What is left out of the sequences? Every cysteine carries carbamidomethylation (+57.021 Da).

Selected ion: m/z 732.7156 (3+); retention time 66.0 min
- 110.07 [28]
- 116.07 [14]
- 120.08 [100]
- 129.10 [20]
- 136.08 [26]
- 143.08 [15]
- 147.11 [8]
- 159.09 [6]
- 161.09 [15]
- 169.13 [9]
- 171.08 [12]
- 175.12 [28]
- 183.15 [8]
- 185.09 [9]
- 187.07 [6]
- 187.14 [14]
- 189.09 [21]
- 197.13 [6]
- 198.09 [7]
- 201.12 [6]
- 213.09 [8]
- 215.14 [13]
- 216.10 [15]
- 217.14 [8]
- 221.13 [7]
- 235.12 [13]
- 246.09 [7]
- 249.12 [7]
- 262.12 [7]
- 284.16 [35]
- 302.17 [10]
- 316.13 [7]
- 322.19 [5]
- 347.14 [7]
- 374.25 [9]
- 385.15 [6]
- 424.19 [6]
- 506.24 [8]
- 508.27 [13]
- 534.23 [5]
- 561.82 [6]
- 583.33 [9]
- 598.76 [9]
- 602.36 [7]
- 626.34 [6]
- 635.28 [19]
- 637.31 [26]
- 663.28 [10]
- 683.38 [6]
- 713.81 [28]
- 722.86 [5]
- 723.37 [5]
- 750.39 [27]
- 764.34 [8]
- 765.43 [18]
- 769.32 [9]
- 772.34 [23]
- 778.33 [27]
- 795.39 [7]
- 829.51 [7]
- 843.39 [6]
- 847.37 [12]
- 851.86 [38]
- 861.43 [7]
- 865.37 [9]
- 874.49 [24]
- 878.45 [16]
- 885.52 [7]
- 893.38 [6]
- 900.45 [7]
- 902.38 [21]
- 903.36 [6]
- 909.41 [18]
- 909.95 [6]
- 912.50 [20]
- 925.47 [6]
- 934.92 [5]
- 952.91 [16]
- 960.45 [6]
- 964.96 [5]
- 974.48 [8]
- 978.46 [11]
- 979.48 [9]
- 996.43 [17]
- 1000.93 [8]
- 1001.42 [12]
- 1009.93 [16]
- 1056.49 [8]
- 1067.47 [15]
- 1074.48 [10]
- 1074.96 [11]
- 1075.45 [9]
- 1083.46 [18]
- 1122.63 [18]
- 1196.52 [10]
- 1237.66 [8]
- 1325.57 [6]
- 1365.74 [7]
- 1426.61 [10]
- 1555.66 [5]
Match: EGFDPSVVKDPLFYLDARK
Posterior probability: 0.99
Competing matches: none
Mods: none | Monoisotopic mass: 2195.1263 Da | Mass error: -0.6 ppm | Share of listed intensity explained: 26% | Cleavages seen: 10 of 18 | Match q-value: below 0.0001 | Order taken from the database: E1-G2, F3-D4, P5-V8, P11-L12, L15-D16, A17-R18
Explained peaks: 147.11: y1; 374.25: y3; 602.36: y5; 765.43: y6; 912.50: y7; 1122.63: y9; 561.82: y9++; 1237.66: y10; 1365.74: y11; 683.38: y11++; 874.49: y15++; 187.07: b2; 129.10: y1-H2O; 316.13: b3-H2O; 1056.49: b10-H2O; 284.16: int. PSV; 120.08: imm(F); 136.08: imm(Y)
Probably co-isolated: HPNGTQETILLNHTFNETQIEWFR, 4+, precursor 732.11. Ions: 175.12: y1; 235.12: b2; 322.19: y2; 508.27: y3; 637.31: y4; 750.39: y5; 764.34: b7; 878.45: y6; 978.46: b9

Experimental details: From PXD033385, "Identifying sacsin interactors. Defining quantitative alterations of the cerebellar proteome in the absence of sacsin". Species listed for the study: Homo sapiens and Mus musculus. Protease: trypsin. Fragmentation mode: HCD.